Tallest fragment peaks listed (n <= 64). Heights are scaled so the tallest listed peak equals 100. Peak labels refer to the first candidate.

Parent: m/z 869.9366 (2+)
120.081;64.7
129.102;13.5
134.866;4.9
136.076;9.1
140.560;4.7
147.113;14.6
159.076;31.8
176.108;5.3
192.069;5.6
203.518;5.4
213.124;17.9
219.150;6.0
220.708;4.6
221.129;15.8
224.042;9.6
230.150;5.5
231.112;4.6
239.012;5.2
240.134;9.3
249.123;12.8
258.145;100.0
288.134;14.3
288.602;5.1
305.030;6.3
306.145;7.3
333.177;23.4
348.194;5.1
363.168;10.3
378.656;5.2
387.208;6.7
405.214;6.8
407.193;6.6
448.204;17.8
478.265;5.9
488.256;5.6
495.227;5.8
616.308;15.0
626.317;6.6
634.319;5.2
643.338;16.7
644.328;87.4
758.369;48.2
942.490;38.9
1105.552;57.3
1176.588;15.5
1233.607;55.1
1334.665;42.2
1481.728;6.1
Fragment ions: {"120.08": "F immonium", "129.10": "y1-H2O", "136.08": "Y immonium", "147.11": "y1", "159.08": "b2", "221.13": "int. FT-CO", "230.15": "a3", "231.11": "int. FT-H2O", "240.13": "b3-H2O", "249.12": "int. FT", "258.15": "b3", "288.13": "int. FTG-H2O", "306.15": "int. FTG", "333.18": "y3", "348.19": "int. VFT", "363.17": "int. GAYA", "405.21": "b4", "448.20": "y4", "488.26": "b5-H2O", "616.31": "b7-H2O", "626.32": "y6-H2O", "634.32": "b7", "644.33": "y6", "758.37": "y7", "942.49": "y9", "1105.55": "y10", "1176.59": "y11", "1233.61": "y12", "1334.67": "y13", "1481.73": "y14"}
Candidate peptides: {"TGVFTGAYAINPVN[+0.9840]GEK": "99%"}
Elemental formula: C78H119N19O26 | Monoisotopic mass: 1737.8574 Da | Error: +0.7 ppm | Share of listed intensity explained: 85% | Bonds covered: 12 of 16 | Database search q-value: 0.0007 | Source protein: Leucine--tRNA ligase (leuS, P36430)

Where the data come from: The biological source of the sample is Bacillus subtilis subsp. subtilis str. 168. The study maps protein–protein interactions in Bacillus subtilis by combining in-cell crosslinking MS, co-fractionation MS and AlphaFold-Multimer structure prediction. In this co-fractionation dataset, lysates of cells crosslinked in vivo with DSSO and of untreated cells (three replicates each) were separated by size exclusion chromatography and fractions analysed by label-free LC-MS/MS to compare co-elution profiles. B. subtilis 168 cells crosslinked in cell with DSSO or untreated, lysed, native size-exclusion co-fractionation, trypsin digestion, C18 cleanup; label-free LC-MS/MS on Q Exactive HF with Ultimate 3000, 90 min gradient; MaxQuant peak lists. The sample: strain: 168. Cleaved with trypsin.